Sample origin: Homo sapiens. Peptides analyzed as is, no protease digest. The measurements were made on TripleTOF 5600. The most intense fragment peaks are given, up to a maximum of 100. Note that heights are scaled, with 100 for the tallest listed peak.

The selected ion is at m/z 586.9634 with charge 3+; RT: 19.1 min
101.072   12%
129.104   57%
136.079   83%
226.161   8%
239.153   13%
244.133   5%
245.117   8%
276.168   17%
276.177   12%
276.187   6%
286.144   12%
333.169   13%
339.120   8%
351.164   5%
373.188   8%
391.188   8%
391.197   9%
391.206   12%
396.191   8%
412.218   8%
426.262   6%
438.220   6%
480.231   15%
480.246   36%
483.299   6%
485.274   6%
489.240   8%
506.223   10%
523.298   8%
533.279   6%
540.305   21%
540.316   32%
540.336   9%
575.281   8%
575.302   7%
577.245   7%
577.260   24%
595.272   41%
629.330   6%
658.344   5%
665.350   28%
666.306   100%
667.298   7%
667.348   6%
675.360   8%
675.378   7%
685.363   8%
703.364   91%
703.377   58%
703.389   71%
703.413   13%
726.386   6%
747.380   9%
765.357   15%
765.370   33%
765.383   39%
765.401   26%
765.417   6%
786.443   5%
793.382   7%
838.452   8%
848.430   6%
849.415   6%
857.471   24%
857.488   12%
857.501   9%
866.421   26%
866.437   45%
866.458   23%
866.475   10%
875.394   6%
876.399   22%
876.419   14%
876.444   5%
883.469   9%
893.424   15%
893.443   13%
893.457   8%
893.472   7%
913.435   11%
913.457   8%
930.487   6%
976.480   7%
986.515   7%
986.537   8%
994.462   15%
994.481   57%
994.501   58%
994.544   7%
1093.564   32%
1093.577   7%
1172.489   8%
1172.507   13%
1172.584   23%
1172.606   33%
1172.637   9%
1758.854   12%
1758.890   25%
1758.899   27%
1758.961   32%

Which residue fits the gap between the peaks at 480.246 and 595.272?
Spacing 115.026 -> aspartate (D), residue mass 115.027.

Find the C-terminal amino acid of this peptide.
Alanine, symbol A.

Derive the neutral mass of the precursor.
(m/z − 1.00728) × 3 = 1757.868 Da.

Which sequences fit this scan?
  KPSINYYQVADFKDA (prob. 0.99)

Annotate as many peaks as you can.
101.072 -> immonium Q, 391.197 -> int INY, 412.218 -> int PSIN, 438.220 -> y8-H2O²⁺, 480.246 -> y4, 489.240 -> b8-NH3²⁺, 506.223 -> int DFKD, 540.316 -> b5, 575.281 -> int PSINY, 577.260 -> y5-H2O, 595.272 -> y5, 666.306 -> y6, 667.298 -> y11²⁺, 675.378 -> a6, 685.363 -> b6-H2O, 703.377 -> b6, 747.380 -> y7-H2O, 765.383 -> y7, 848.430 -> b7-H2O, 849.415 -> b7-NH3, 866.437 -> b7, 876.419 -> y8-NH3, 893.443 -> y8, 976.480 -> b8-H2O, 994.501 -> b8, 1093.564 -> b9

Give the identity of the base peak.
At m/z 666.306 the ion is y6, which denotes the last 6 residues (ADFKDA), charge 1+.

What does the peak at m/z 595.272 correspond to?
m/z 595.272 is identified as y5, representing the last 5 residues (DFKDA), charge 1+.

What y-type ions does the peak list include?
y4, y5, y6, y7, y8 and y11.